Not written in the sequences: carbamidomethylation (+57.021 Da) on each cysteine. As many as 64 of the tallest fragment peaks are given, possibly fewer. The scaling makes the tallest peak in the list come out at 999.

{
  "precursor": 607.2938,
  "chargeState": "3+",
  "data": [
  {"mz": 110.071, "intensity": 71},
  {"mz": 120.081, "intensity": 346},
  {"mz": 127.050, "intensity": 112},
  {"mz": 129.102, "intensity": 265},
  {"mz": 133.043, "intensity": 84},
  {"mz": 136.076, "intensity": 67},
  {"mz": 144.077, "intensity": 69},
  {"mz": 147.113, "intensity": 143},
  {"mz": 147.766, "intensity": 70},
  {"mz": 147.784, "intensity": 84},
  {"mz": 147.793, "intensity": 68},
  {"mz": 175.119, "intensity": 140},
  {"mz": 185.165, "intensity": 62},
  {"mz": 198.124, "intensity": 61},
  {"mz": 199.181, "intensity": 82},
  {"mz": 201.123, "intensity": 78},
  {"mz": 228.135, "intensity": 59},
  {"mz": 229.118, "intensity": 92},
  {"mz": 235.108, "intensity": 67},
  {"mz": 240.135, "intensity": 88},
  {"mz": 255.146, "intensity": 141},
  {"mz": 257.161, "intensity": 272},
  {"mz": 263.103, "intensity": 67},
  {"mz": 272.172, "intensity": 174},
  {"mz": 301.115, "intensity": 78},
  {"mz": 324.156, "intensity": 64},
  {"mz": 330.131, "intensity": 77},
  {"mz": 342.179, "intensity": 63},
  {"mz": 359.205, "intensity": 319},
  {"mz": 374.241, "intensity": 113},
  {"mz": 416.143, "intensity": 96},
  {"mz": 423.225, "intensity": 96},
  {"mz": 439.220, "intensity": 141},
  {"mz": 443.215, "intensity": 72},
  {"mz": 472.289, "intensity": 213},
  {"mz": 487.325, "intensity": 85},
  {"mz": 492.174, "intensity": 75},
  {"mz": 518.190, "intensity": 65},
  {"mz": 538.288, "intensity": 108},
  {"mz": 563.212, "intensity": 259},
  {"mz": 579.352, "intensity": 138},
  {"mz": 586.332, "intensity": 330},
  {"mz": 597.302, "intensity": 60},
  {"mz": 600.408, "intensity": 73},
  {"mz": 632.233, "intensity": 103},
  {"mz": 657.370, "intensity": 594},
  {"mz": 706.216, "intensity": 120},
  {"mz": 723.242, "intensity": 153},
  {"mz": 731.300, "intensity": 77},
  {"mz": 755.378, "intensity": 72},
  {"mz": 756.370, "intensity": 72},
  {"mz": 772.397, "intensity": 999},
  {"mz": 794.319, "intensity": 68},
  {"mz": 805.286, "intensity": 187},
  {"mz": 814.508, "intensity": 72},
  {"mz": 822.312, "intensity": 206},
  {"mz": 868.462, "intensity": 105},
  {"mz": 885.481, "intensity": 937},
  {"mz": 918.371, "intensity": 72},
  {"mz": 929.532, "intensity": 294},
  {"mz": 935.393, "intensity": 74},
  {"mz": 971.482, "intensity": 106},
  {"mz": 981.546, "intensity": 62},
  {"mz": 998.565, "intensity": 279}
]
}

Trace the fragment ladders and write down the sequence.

Precursor neutral mass is 1818.860 Da (m/z 607.2938, charge state 3+).

Reading the y ions from the C-terminus, with water plus a proton (19.018) as the start:
y1 175.119: +156.101 = R
y2 272.172: +97.053 = P
y3 359.205: +87.033 = S
y4 472.289: +113.084 = L/I
y5 586.332: +114.043 = N
y6 657.370: +71.038 = A
y7 772.397: +115.027 = D
y8 885.481: +113.084 = L/I
y9 998.565: +113.084 = L/I
Going from the last y ion to the whole peptide (MH+): 821.30 = an unresolved gap

From the N-terminus, the b series, with one proton (1.007) as its origin:
b2 263.103: +262.096 = a mass that would fit D + F, or M + M
b4 492.174: +229.071 = a mass that would fit D + N
b5 563.212: +71.038 = A
b6 723.242: +160.030 = C(+57.02)
b7 822.312: +99.070 = V
b8 935.393: +113.081 = L/I

These singly charged ions give only part of the sequence: [gap 262.096][gap 229.071]ACVLLDANLSPR. Mass does not tell L from I, so L stands for either.

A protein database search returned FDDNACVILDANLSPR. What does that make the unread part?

FD weighs 262.095, for the gap of 262.096.
DN weighs 229.070, for the gap of 229.071.
The peptide's calculated mass is 1818.857 Da.

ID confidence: confident, 99%
Ion assignments:
y7	772.40
y8	885.48
y6	657.37
immonium F	120.08
y5	586.33
y3	359.21
y9	998.57
b5	563.21
y4	472.29
b7	822.31
b7-NH3	805.29
y2	272.17
b6	723.24
y2-NH3	255.15
y1	175.12
b6-NH3	706.22
y8-NH3	868.46
internal DDNA	416.14
internal LD	229.12
immonium C(cam)	133.04
internal LS	201.12
internal DNA	301.12
b4	492.17
b8	935.39
b8-NH3	918.37
a7	794.32
b2	263.10
a2	235.11
y3-NH3	342.18
y9-NH3	981.55
y4-NH3^2	228.14